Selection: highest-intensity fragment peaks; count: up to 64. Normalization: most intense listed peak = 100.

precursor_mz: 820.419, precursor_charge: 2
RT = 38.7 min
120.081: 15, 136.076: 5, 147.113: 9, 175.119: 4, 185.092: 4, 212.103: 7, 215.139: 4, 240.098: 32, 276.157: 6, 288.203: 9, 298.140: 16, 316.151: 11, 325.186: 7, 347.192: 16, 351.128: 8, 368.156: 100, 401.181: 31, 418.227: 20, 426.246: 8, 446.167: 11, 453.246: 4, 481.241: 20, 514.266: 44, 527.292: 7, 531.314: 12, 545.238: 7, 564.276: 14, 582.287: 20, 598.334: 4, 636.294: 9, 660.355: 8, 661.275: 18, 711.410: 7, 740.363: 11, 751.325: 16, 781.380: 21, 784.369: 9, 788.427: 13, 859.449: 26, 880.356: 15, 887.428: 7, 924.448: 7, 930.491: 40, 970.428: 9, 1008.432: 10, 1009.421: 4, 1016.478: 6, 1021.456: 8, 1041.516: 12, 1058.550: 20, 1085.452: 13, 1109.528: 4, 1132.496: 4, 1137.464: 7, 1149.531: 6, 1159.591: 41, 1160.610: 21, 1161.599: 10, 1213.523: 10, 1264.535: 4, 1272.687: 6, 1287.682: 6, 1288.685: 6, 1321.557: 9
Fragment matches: y1 (147.11); y2 (276.16); y3 (347.19); y4 (418.23); y5 (531.31); y6 (660.36); y8 (859.45); y9 (930.49); y10 (1058.55); y11 (1159.59); y12 (1272.69); b2 (240.10); b3 (368.16); b4 (481.24); b5 (582.29); b7 (781.38); b10 (1109.53); y10-NH3 (1041.52); b3-NH3 (351.13); b5-H2O (564.28); a2 (212.10); a4 (453.25); int. LT (215.14)
Peptide call: [-17.0265]-QQQLTQAAQELAAEK (very strong, 99%)
Monoisotopic mass: 1638.8213 Da | Source protein: Early endosome antigen 1 (EEA1, Q15075) | Position in protein: 997-1011 | Organism: Homo sapiens

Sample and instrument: The sample was obtained from Homo sapiens. Conditions of this sample: run type: fraction series; strain: Hep3B; material: cells; health: hepatocellular carcinoma; method: Q Exactive, data-dependent LC-MS/MS; fraction: fraction 1. MS/MS fragmentation: HCD.